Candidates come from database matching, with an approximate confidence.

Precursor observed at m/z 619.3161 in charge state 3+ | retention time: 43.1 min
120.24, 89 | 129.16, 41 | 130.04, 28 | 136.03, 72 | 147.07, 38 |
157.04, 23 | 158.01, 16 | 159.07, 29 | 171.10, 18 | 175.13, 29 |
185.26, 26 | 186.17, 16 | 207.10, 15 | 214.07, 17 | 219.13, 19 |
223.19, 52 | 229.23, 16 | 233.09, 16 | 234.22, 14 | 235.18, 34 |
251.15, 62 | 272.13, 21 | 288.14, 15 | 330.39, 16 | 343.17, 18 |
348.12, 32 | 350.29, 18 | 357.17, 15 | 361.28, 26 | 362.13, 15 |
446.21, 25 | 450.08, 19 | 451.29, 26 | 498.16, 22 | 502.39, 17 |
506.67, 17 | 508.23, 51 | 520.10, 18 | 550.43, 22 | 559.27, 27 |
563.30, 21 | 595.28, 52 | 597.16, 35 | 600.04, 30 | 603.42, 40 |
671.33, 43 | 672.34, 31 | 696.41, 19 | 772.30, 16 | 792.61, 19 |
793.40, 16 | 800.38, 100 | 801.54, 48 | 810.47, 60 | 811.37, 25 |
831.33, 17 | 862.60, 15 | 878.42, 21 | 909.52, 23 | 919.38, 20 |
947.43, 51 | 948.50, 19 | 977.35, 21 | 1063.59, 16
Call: HLEAGYEFVNTPHITK (prob. 0.99)
Chemical formula: C85H126N22O25 | Calculated mass: 1854.9264 Da | Mass error: +0.0 ppm | Protein: Threonine--tRNA ligase (thrS, A0QWG2) | Taxon: Mycolicibacterium smegmatis | Order not shown by the fragments: H1-L2, E3-A4, I14-T15
What each peak is: 120.24 imm F; 129.16 y(1)-H2O; 136.03 imm Y; 147.07 y(1); 223.19 a(2); 251.15 b(2); 361.28 y(3); 451.29 b(4); 498.16 y(4); 508.23 b(5); 595.28 y(5); 671.33 b(6); 696.41 y(6); 800.38 b(7); 801.54 b(7) iso1; 810.47 y(7); 811.37 y(7) iso1; 909.52 y(8); 947.43 b(8); 948.50 b(8) iso1

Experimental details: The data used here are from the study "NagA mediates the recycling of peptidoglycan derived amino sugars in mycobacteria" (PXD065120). The sample comes from Mycolicibacterium smegmatis. Sample details: material: whole cells; medium: Middlebrook 7H9; time: mid-exponential phase (OD600 0.8); genotype: nagA deletion mutant. Protease for the digest: trypsin. The measurements were made on Orbitrap Fusion. Fragment tolerance: 0.5 m/z.